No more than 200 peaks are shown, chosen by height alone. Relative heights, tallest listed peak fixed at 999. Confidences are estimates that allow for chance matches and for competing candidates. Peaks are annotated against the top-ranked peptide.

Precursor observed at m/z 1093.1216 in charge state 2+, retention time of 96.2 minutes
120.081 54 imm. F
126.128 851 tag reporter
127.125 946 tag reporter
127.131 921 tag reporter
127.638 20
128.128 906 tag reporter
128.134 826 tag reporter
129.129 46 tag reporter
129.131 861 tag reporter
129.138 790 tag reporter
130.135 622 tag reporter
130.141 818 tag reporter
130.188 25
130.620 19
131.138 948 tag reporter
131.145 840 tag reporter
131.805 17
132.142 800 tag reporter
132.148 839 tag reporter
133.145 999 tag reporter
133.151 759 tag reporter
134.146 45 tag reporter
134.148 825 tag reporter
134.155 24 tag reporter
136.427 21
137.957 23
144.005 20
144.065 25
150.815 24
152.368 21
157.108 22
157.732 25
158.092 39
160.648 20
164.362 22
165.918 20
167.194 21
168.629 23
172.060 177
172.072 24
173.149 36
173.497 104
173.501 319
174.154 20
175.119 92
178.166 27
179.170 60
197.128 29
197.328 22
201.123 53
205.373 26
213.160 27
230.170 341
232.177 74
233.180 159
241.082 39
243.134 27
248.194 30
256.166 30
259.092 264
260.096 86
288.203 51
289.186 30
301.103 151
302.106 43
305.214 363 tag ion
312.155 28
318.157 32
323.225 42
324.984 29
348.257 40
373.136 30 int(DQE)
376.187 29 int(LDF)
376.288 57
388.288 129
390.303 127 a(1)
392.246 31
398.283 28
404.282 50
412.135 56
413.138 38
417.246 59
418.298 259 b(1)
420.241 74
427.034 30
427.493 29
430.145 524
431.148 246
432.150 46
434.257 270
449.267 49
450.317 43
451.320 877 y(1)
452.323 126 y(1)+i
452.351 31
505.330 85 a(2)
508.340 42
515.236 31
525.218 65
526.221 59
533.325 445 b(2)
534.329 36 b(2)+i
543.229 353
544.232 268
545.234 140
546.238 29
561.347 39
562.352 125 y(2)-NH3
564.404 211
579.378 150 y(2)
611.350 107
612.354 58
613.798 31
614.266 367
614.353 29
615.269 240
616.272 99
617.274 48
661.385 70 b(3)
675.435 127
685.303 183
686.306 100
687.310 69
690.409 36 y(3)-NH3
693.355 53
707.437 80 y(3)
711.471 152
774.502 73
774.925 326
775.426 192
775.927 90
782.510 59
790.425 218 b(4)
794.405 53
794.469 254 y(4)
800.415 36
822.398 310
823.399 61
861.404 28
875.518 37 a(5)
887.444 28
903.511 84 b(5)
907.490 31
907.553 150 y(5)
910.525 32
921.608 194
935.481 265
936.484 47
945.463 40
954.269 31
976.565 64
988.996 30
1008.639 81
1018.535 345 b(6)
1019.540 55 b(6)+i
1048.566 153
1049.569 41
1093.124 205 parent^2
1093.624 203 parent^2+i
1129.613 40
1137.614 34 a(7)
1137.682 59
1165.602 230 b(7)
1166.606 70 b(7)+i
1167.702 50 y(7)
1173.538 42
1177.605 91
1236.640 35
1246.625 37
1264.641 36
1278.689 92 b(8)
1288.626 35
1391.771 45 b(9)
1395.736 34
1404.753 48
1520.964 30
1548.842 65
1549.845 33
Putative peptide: (+304.21)-LDQELDFILSQQK(+304.21)
Assignment confidence: 99%
PTMs: a TMTpro tag on the N-terminus and a TMTpro tag on K13 | Formula: C86[13C]14H163N19[15N]4O30 | Calculated monoisotopic mass: 2184.2287 Da | Intensity explained: 64% | Bond coverage: 12 of 12 | Species: Rattus norvegicus | Observed mass: 2184.229 Da

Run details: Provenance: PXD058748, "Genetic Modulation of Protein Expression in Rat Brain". The sample is from Rattus norvegicus. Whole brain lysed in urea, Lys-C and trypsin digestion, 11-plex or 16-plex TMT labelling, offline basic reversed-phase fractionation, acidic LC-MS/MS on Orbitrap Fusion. Experimental condition: material: whole brain. The digest was prepared with trypsin. These are HCD spectra acquired on Orbitrap Fusion.